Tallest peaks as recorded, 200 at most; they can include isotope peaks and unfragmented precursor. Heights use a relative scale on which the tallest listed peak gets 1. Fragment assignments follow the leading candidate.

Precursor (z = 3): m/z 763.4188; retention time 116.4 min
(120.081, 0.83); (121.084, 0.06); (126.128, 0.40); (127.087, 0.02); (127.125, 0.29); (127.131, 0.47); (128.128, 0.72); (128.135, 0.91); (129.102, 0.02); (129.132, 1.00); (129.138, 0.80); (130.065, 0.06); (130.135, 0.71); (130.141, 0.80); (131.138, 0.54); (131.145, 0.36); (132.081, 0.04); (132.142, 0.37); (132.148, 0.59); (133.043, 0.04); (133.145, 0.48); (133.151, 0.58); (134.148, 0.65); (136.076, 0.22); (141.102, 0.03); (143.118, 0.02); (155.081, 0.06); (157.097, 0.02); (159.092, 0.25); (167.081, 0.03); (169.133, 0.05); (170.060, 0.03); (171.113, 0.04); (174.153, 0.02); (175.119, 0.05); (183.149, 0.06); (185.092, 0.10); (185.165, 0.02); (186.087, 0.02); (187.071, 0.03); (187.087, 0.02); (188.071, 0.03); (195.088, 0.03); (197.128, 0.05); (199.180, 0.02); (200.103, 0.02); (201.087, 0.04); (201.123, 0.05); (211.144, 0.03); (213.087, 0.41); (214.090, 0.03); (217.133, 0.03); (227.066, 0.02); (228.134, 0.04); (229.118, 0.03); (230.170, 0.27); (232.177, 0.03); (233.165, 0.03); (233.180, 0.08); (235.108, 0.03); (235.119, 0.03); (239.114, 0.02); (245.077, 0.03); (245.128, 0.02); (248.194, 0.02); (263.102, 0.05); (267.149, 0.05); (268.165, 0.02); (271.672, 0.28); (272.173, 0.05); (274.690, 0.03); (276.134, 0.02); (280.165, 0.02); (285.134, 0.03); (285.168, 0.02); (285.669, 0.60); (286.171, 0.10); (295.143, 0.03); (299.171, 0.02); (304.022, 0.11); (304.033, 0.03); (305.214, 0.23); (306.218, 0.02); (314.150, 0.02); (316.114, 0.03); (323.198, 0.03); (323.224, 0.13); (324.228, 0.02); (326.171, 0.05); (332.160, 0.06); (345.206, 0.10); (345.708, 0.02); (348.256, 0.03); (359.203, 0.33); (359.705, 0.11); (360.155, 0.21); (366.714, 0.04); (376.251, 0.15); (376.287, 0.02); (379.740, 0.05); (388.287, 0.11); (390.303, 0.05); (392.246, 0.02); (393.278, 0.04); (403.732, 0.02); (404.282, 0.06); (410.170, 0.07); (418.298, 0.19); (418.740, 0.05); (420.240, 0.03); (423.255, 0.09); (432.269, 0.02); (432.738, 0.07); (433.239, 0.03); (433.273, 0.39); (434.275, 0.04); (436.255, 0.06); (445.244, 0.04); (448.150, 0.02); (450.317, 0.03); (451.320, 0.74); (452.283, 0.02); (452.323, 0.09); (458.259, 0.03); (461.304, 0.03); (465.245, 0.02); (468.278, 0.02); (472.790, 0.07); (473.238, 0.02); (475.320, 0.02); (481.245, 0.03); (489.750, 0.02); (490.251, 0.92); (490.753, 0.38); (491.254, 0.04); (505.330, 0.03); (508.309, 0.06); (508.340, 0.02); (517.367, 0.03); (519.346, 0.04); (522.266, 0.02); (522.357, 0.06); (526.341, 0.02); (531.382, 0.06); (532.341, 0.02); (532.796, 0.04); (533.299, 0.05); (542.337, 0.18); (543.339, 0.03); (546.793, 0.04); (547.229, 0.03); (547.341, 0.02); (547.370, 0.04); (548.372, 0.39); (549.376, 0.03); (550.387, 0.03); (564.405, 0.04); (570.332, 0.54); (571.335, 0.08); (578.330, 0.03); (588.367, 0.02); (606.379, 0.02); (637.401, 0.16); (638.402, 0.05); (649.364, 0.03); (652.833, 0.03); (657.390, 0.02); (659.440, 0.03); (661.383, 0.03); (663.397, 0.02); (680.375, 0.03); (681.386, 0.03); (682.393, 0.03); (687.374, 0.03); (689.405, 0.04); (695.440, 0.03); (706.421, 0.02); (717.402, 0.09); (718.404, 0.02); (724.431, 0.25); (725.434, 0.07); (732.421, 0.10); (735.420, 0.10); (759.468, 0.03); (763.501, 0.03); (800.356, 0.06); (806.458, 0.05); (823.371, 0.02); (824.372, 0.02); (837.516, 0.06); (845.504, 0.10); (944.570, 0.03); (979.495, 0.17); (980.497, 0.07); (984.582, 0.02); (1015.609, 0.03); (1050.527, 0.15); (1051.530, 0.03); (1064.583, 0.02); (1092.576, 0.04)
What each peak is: {"451.32": "y1", "637.40": "y2", "724.43": "y3", "837.52": "y4", "984.58": "y5", "376.25": "b1", "433.27": "b2", "570.33": "b3", "285.67": "b3^2", "717.40": "b4", "359.20": "b4^2", "432.74": "b5^2", "979.50": "b6", "490.25": "b6^2", "1092.58": "b7", "546.79": "b7^2", "652.83": "b9^2", "706.42": "y3-H2O", "481.25": "b6-H2O^2", "348.26": "a1", "542.34": "a3", "689.41": "a4", "1064.58": "a7", "183.15": "internal-LP-CO", "185.09": "internal-PD-CO", "195.09": "internal-GH", "201.12": "internal-LS", "211.14": "internal-LP", "213.09": "internal-PD", "229.12": "internal-DL", "235.11": "internal-FD-CO", "263.10": "internal-FD", "267.15": "internal-FF-CO", "285.13": "internal-HF", "295.14": "internal-FF", "326.17": "internal-DLP", "360.16": "internal-PDF", "410.17": "internal-FFD", "473.24": "internal-FDLP", "547.23": "internal-HFFD", "120.08": "immonium F", "159.09": "immonium W", "305.21": "cleaved tag", "126.13": "tag reporter", "127.13": "tag reporter", "127.13": "tag reporter", "128.13": "tag reporter", "128.14": "tag reporter", "129.13": "tag reporter", "129.14": "tag reporter", "130.14": "tag reporter", "130.14": "tag reporter", "131.14": "tag reporter", "131.15": "tag reporter", "132.14": "tag reporter", "132.15": "tag reporter", "133.15": "tag reporter", "133.15": "tag reporter", "134.15": "tag reporter", "121.08": "immonium F M+1", "214.09": "internal-PD M+1", "286.17": "b3^2 M+1", "306.22": "cleaved tag M+1", "359.71": "b4^2 M+1", "433.24": "b5^2 M+1", "434.28": "b2 M+1", "452.32": "y1 M+1", "490.75": "b6^2 M+1", "491.25": "b6^2 M+2", "543.34": "a3 M+1", "571.34": "b3 M+1", "638.40": "y2 M+1", "718.40": "b4 M+1", "725.43": "y3 M+1", "980.50": "b6 M+1"}
Leading candidate: [TMTpro]-AGHFFDLPDFLSWK[TMTpro] (prob. 99%)
PTMs: a TMTpro tag on the N-terminus and a TMTpro tag on K14
Molecular formula: C99[13C]14H160N20[15N]4O26
Theoretical neutral mass: 2287.2287 Da
Precursor mass error: +2.6 ppm
Cleavages seen: 12 of 13
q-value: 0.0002
Source protein: FGGY carbohydrate kinase domain-containing protein (Fggy, F1LSP9)
Position in protein: 196-209
Order not shown by the fragments: P8-D9

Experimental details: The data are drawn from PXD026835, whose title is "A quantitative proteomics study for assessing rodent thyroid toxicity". organism=Rattus norvegicus. The proteins had been digested by trypsin. Data were collected with HCD fragmentation on Q Exactive HF.